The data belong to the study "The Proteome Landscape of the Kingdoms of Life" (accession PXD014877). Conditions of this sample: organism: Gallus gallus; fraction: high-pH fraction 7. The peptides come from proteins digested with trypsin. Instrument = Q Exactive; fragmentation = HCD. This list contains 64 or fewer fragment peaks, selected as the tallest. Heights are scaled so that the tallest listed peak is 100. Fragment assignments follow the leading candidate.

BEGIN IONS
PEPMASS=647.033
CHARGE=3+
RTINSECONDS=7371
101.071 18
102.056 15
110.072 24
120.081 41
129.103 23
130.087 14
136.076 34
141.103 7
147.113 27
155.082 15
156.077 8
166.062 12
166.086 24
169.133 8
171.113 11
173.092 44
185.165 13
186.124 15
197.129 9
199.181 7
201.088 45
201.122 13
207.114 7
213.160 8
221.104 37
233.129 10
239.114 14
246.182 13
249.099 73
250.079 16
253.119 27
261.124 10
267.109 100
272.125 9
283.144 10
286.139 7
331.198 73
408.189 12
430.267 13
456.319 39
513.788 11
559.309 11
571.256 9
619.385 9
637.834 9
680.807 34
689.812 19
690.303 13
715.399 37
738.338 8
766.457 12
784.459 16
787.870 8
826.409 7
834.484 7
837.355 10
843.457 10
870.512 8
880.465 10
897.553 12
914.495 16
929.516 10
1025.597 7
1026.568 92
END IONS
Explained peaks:
mz,ion
147.11,y1 +K
331.20,y3 +PS
430.27,y4 +V
559.31,y5 +E
715.40,y7 +GV
843.46,y8 +Q
914.50,y9 +A
834.48,y15++
201.09,b2 +AE
272.13,b3 +A
784.46,b7
1025.60,b9 +LQ
129.10,y1-H2O
130.09,y1-NH3
173.09,a2
286.14,int. GVE
101.07,Imm-Q
102.06,Imm-E
Possible peptides:
  AEATLK[Carbamidomethyl]LLQAQGVEVPSK	70%
Neutral mass: 1938.077 Da